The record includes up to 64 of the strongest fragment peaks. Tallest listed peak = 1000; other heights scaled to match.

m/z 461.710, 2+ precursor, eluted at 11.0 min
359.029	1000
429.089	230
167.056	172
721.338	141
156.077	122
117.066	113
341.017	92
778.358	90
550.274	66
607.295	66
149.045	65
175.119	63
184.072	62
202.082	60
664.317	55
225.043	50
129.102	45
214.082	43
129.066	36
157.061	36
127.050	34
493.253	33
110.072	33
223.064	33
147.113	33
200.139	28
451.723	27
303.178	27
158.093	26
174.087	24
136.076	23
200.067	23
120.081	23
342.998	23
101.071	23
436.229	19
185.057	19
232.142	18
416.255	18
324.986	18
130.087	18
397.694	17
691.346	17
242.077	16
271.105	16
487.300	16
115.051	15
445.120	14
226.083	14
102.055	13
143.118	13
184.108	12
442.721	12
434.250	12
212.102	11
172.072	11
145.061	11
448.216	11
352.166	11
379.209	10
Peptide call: SGGGGGGGGFGR
Match confidence: 99%
Modified residues: none
Formula: C36H55N15O14
Theoretical neutral mass: 921.4053 Da
Intensity explained: 27%
Bonds covered: 10 of 11
Protein: Keratin, type II cytoskeletal 5 (PAL_GLEAN10005094, L5L6G0)
Protein positions: 38-49
Measured neutral mass: 921.405 Da
Peak labels:
359.029	1000 ?
429.089	230 ?
167.056	172 ?
721.338	141 y9
156.077	122 ?
117.066	113 a2
341.017	92 ?
778.358	90 y10
550.274	66 y6
607.295	66 y7
149.045	65 ?
175.119	63 y1
184.072	62 b3-H2O
202.082	60 b3
664.317	55 y8
225.043	50 ?
129.102	45 ?
214.082	43 ?
129.066	36 ?
157.061	36 ?
127.050	34 b2-H2O
493.253	33 y5
110.072	33 ?
223.064	33 ?
147.113	33 ?
200.139	28 ?
451.723	27 ?
303.178	27 ?
158.093	26 y1-NH3
174.087	24 a3
136.076	23 ?
200.067	23 ?
120.081	23 F immonium
342.998	23 ?
101.071	23 ?
436.229	19 y4
185.057	19 ?
232.142	18 y2
416.255	18 ?
324.986	18 ?
130.087	18 ?
397.694	17 ?
691.346	17 ?
242.077	16 ?
271.105	16 ?
487.300	16 ?
115.051	15 ?
445.120	14 ?
226.083	14 ?
102.055	13 ?
143.118	13 ?
184.108	12 ?
442.721	12 ?
434.250	12 ?
212.102	11 ?
172.072	11 int GGG
145.061	11 b2
448.216	11 ?
352.166	11 ?
379.209	10 y3

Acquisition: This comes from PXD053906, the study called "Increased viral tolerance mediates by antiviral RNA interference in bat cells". The sample was sourced from Pteropus alecto. The sample: strain: PaKi (bat kidney cell line); material: cell lysate immunoprecipitate; treatment: Sindbis virus (SINV-GFP) infection; dose: MOI 0.5; time: 24 h post infection; extract: IgG control pull-down. Digested with trypsin. Acquired on Q Exactive HF with HCD.